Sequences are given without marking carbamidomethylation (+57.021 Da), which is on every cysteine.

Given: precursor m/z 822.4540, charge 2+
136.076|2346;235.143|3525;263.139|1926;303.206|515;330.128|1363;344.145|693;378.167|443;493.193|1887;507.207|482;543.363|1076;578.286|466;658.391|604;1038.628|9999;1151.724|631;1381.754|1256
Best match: YVDDLPAVIDIAAIR
Confidence: 90%
Could also be: none found
Modified residues: none | Share of listed intensity explained: 95% | Source protein: Phosphoglucomutase (CCNA_00083, A0A0H3C2P3) | Residues: 208-222 | Protein's organism: Caulobacter vibrioides | Observed mass: 1642.893 Da
Assignments: [(136.076, "imm(Y)"), (235.143, "a2"), (263.139, "b2"), (330.128, "internal VDD"), (344.145, "internal DDL"), (378.167, "b3"), (493.193, "b4"), (543.363, "y5"), (658.391, "y6"), (1038.628, "y10"), (1151.724, "y11"), (1381.754, "y13")]

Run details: Sample organism: Caulobacter vibrioides. Proteins were digested with trypsin. Instrument: Q Exactive Plus, HCD.